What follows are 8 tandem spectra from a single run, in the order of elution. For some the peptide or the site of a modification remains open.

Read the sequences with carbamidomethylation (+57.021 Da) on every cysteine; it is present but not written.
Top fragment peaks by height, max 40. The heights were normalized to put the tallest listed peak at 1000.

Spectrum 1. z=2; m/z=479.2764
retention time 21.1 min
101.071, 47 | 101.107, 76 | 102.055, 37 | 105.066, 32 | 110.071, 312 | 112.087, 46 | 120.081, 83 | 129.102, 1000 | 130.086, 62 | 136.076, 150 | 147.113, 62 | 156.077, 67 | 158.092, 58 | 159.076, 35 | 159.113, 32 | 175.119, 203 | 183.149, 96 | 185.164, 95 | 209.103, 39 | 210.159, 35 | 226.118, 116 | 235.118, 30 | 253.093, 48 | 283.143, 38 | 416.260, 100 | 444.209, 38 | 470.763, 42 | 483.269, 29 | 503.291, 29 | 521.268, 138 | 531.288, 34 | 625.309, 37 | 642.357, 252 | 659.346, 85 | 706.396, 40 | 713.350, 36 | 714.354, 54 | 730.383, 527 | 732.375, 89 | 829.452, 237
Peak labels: 175.119 [y1 +R] | 416.260 [y3 +QL] | 531.288 [y4 +D] | 659.346 [y5 +Q] | 730.383 [y6 +A] | 829.452 [y7 +V] | 158.092 [y1-NH3] | 713.350 [y6-NH3] | 210.159 [b2-H2O] | 101.107 [a1] | 470.763 [precursor-NH3++] | 101.071 [imm Q] | 112.087 [imm R-NH3]
Best hit: KVAQDQLR
Probability correct: 99%
Could also be: none close
Modifications: none
Taxon: Homo sapiens

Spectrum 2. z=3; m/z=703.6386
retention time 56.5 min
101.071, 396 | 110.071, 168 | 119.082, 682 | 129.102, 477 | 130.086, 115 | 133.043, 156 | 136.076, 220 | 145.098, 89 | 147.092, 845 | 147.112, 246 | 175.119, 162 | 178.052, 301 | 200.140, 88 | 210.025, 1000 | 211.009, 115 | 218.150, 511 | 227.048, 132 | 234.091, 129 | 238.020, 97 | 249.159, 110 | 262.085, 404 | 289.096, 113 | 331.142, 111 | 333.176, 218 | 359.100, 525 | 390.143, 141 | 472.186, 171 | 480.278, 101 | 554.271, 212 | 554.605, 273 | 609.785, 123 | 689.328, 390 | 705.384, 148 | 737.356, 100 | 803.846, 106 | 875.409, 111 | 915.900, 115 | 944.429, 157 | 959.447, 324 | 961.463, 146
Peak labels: 147.112 [y1 +K] | 218.150 [y2 +A] | 333.176 [y3 +N[Deamidated]] | 689.328 [y6 +PCV] | 803.846 [y14++] | 262.085 [b2 +TC] | 390.143 [b3 +Q] | 129.102 [y1-H2O] | 130.086 [y1-NH3] | 200.140 [y2-H2O] | 915.900 [y16-NH3++] | 234.091 [a2] | 472.186 [internal PCVN[Deamidated]] | 101.071 [imm Q] | 133.043 [imm C(cam)]
Best hit: TCQLDANECEAKPCVN[Deamidated]AK
Probability correct: 90%
Could also be: none close
Modifications: deamidation on N16
Taxon: Homo sapiens

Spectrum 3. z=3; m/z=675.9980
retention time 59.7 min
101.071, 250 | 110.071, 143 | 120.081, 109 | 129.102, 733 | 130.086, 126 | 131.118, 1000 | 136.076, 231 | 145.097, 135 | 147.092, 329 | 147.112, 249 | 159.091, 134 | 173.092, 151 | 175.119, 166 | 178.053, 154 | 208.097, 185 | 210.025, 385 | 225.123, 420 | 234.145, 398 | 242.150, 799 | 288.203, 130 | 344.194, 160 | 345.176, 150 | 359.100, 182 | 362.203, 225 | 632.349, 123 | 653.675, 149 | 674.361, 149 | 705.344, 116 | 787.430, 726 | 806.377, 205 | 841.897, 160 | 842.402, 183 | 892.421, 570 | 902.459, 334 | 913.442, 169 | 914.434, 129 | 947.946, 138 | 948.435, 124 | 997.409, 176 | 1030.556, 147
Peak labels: 147.112 [y1 +K] | 234.145 [y2 +S] | 362.203 [y3 +Q] | 787.430 [y7] | 902.459 [y8 +D] | 1030.556 [y9 +K] | 705.344 [y12++ +ESY] | 806.377 [y14++ +SD] | 841.897 [y15++ +A] | 892.421 [y16++ +T] | 242.150 [b2 +LQ] | 129.102 [y1-H2O] | 130.086 [y1-NH3] | 344.194 [y3-H2O] | 345.176 [y3-NH3] | 173.092 [y3-NH3++] | 225.123 [b2-NH3] | 101.071 [imm Q] | 136.076 [imm Y] | 842.402 [y15++ isotope]
Best hit: LQTASDESYKDPTNIQSK as its M+1 isotope
Probability correct: 90%
Could also be: none close
Modifications: none
Taxon: Homo sapiens

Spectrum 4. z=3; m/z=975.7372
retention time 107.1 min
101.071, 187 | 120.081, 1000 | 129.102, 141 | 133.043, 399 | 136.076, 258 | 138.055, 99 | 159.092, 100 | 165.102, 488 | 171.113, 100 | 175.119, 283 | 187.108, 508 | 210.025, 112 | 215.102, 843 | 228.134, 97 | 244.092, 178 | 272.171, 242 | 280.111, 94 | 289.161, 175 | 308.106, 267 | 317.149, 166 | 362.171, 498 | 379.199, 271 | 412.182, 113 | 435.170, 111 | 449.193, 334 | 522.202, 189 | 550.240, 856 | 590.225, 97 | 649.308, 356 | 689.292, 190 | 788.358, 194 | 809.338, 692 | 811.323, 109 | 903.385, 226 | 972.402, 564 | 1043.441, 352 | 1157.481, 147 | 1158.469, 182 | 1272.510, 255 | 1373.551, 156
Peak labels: 175.119 [y1 +R] | 289.161 [y2 +N] | 449.193 [y3 +C] | 550.240 [y4 +T] | 649.308 [y5 +V] | 809.338 [y6 +C] | 972.402 [y7 +Y] | 1043.441 [y8 +A] | 1158.469 [y9 +N[Deamidated]] | 1272.510 [y10 +N] | 1373.551 [y11 +T] | 215.102 [b2 +DV] | 362.171 [b3 +F] | 522.202 [b4 +C] | 187.108 [a2] | 244.092 [internal DQ] | 280.111 [internal FC-CO] | 308.106 [internal FC] | 590.225 [internal PGSSTC] | 101.071 [imm Q] | 120.081 [imm F] | 133.043 [imm C(cam)] | 136.076 [imm Y]
Best hit: DVFCPGSSTCVVDQTNN[Deamidated]AYCVTCNR
Probability correct: 50%
Could also be: DVFCPGSSTCVVDQTN[Deamidated]NAYCVTCNR (confidence 45%)
Positional isomers that this scan does not fully resolve.
Taxon: Homo sapiens

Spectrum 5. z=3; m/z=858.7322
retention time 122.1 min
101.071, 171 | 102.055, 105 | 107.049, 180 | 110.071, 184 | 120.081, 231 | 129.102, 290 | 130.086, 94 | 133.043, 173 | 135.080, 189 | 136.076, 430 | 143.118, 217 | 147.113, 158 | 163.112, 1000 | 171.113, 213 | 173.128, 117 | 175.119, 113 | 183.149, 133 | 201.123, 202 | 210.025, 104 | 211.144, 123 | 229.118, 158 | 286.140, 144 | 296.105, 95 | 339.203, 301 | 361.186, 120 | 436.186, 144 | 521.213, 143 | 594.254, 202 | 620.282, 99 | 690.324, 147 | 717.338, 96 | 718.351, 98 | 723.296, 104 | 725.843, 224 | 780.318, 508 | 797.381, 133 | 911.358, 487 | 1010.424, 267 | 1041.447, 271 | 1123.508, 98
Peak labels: 147.113 [y1 +K] | 436.186 [y3 +CE] | 594.254 [y5 +GT] | 723.296 [y6 +E] | 780.318 [y7 +G] | 911.358 [y8 +M] | 1010.424 [y9 +V] | 1123.508 [y10 +L] | 718.351 [y13++ +LQA] | 1041.447 [b9] | 690.324 [b12++ +PLQ] | 725.843 [b13++ +A] | 129.102 [y1-H2O] | 130.086 [y1-NH3] | 133.043 [a1] | 296.105 [a2] | 183.149 [internal LP-CO] | 211.144 [internal LP] | 339.203 [internal PLQ] | 101.071 [imm Q] | 102.055 [imm E] | 110.071 [imm H] | 136.076 [imm Y]
Best hit: CYPHPGSELPLQALVMGEGTCEK as its M+1 isotope
Probability correct: 90%
Could also be: none close
Modifications: only the fixed ones
Taxon: Homo sapiens

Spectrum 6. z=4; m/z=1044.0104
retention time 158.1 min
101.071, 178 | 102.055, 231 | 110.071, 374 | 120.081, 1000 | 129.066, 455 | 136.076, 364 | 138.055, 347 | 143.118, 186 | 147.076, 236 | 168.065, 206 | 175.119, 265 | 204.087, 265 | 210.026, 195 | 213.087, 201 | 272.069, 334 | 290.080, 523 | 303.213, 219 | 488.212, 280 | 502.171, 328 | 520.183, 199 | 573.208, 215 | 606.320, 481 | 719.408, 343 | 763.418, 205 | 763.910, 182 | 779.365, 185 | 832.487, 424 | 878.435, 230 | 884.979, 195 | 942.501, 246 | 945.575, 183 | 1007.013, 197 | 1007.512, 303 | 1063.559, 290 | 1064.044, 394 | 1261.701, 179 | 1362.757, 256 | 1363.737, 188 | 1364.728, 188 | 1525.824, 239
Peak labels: 175.119 [y1 +R] | 303.213 [y2 +K] | 606.320 [y5 +SSE] | 719.408 [y6 +L] | 832.487 [y7 +L] | 945.575 [y8 +I] | 1261.701 [y11 +TNT] | 1362.757 [y12 +T] | 1525.824 [y13 +Y] | 763.418 [y13++] | 884.979 [y16++ +GSV] | 942.501 [y17++ +D] | 1007.013 [y18++ +E] | 1063.559 [y19++ +L] | 290.080 [b2 +EC] | 272.069 [b2-H2O] | 520.183 [b4-H2O] | 102.055 [a1] | 213.087 [internal DP] | 488.212 [internal PDFQ] | 101.071 [imm Q] | 110.071 [imm H] | 120.081 [imm F] | 136.076 [imm Y] | 1007.512 [y18++ isotope]
Best hit: ECFTAANLIHSSDPDFQILEDGSVYTTNTILLSSEKR as its M+1 isotope
Probability correct: 90%
Could also be: none close
Modifications: only the fixed ones
Taxon: Homo sapiens

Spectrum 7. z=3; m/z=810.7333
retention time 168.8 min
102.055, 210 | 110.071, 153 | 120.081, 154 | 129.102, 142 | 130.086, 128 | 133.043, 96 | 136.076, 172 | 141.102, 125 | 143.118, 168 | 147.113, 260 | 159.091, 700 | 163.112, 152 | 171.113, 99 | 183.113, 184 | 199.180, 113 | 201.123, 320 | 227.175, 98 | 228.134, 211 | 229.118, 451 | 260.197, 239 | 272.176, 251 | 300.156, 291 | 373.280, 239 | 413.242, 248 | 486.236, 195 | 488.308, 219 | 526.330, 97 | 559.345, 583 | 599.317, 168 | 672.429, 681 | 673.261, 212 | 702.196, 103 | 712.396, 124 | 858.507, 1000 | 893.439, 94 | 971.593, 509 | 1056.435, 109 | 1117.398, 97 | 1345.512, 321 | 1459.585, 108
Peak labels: 147.113 [y1 +K] | 260.197 [y2 +L] | 373.280 [y3 +L] | 488.308 [y4 +D] | 559.345 [y5 +A] | 672.429 [y6 +L] | 858.507 [y7 +W] | 971.593 [y8 +L] | 893.439 [y14++] | 229.118 [b2 +LD] | 1056.435 [b9] | 1345.512 [b11 +CE] | 673.261 [b11++] | 129.102 [y1-H2O] | 130.086 [y1-NH3] | 201.123 [a2] | 199.180 [internal IL-CO] | 227.175 [internal IL] | 300.156 [internal LAD] | 413.242 [internal LADL] | 486.236 [internal WLAD] | 102.055 [imm E] | 110.071 [imm H] | 133.043 [imm C(cam)] | 159.091 [imm W]
Best hit: LDSNTLHCDCEILWLADLLK as its M+1 isotope
Probability correct: 90%
Could also be: none close
Modifications: only the fixed ones
Taxon: Homo sapiens

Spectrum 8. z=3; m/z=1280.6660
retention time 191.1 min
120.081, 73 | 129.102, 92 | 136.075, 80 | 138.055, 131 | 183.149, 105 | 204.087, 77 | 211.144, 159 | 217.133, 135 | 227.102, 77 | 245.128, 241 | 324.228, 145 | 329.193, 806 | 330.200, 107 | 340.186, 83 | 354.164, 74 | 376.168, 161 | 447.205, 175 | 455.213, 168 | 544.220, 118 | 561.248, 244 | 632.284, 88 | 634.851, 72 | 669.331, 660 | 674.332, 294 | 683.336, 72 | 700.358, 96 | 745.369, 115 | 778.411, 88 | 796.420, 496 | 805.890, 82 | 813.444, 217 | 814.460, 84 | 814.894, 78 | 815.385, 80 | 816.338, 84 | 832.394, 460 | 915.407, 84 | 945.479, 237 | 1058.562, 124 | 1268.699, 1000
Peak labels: 329.193 [y3 +GPR] | 669.331 [y6 +PQD] | 832.394 [y7 +Y] | 945.479 [y8 +L] | 1058.562 [y9 +L] | 1268.699 [y11 +PL] | 634.851 [y11++] | 700.358 [b6] | 813.444 [b7 +I] | 814.894 [b14++] | 354.164 [b3-NH3] | 683.336 [b6-NH3] | 796.420 [b7-NH3] | 805.890 [b14-H2O++] | 183.149 [internal IP-CO] | 211.144 [internal IP] | 217.133 [internal PF-CO] | 227.102 [internal PE] | 245.128 [internal PF] | 324.228 [internal IPL] | 340.186 [internal IPE] | 376.168 [internal PFM] | 447.205 [internal APFM] | 455.213 [internal PELD] | 561.248 [internal PFMAN] | 674.332 [internal PFMANI] | 120.081 [imm F] | 136.075 [imm Y]
Best hit: QLESNKIPELDMTEVVAPFMANIPLLLYPQDGPR as its M+1 isotope
Probability correct: 90%
Could also be: none close
Modifications: none
Taxon: Homo sapiens

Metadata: This sample is of Homo sapiens origin. Digestion of the proteins employed trypsin. The method of fragmentation was HCD.